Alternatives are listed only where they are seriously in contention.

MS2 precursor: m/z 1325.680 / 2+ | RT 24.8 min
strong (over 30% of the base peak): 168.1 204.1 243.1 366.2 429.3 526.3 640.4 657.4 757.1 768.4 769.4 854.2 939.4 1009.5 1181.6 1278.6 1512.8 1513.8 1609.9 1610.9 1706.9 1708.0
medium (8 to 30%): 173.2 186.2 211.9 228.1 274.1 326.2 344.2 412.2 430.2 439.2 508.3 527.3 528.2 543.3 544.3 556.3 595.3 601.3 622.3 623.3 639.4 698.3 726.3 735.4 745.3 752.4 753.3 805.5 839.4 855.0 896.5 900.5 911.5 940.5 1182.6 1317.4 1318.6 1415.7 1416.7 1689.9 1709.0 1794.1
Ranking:
1. SLINQTLSSPPPPHGDLGAPQNPNAK (secure)
Mods: none
Chemical formula: C115H184N34O38
Intensity explained: 62%
Bonds covered: 13 of 25
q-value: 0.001
Organism: Mus musculus
Precursor neutral mass: 2649.345 Da
Residues the ladder does not order: S1-Q5, L7-S9, G15-D16, G18-A19, P20-Q21, P23-K26
Labelled peaks: 173.2 is a2, 412.2 is y4-NH3, 429.3 is y4, 430.2 is y4 iso1, 526.3 is y5-NH3, 543.3 is y5, 556.3 is b5, 639.4 is b6-H2O, 640.4 is b6-NH3, 657.4 is b6, 735.4 is b14++, 752.4 is b7-H2O, 757.1 is y15++, 768.4 is y7, 769.4 is y7 iso1, 805.5 is y16++, 839.4 is y8 or b8-H2O, 854.2 is y17++, 896.5 is y9, 1009.5 is y10, 1181.6 is y12, 1182.6 is y12 iso1, 1318.6 is y13, 1415.7 is y14, 1416.7 is y14 iso1, 1512.8 is y15, 1513.8 is y15 iso1, 1609.9 is y16, 1610.9 is y16 iso1, 1689.9 is y17-NH3, 1706.9 is y17, 1708.0 is y17 iso1, 1794.1 is y18 or b18-H2O

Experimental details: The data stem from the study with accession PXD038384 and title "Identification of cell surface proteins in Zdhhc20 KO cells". The analysed material came from Mus musculus. Conditions of this sample: material: pancreatic cancer cells; genotype: wild type (parental); extract: cell surface biotinylation enrichment. The digesting enzyme was trypsin. Setup: Orbitrap Fusion Lumos, HCD. Fragments were measured at unit resolution, so match them within 0.5 m/z.